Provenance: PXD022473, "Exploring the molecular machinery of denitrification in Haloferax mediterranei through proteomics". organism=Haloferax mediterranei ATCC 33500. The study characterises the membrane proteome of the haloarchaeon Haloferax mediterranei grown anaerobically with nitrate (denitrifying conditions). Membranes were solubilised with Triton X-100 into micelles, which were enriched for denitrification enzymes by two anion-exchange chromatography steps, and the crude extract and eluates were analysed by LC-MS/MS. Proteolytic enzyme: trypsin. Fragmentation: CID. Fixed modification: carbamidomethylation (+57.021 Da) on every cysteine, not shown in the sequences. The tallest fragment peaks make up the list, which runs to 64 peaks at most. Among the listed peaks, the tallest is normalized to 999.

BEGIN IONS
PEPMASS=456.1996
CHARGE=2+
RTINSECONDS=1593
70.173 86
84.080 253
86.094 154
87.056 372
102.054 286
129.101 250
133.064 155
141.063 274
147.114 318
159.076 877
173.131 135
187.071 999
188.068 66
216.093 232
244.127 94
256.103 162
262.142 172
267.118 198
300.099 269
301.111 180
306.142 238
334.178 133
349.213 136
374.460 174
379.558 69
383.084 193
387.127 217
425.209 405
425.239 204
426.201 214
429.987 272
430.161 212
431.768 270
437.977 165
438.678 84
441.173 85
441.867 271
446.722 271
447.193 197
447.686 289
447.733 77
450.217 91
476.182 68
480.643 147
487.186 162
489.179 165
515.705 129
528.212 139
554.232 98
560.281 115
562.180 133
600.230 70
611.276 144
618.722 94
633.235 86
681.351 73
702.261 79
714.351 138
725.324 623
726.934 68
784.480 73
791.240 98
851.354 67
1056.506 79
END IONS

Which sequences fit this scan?
GENWYDK
Confidence in the match: high, 99%
Other contenders: none in contention

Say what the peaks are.
imm(K-17) 84.080; imm(N) 87.056; imm(E) 102.054; y(1)-18 129.101; y(1) 147.114; a(2) 159.076; b(2) 187.071; y(2)-18 244.127; y(2) 262.142; b(3) 301.111; y(4)^2+ 306.142; y(3) 425.209; precursor-18^2+ 447.193; precursor-17^2+ 447.686; b(4) 487.186; y(4) 611.276; b(5)-17 633.235; y(5) 725.324

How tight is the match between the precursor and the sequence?
Computed m/z 456.1983, giving +2.8 ppm error.

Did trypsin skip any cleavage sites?
There are none.

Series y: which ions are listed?
y1, y2, y3, y4 and y5.

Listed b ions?
b2, b3 and b4.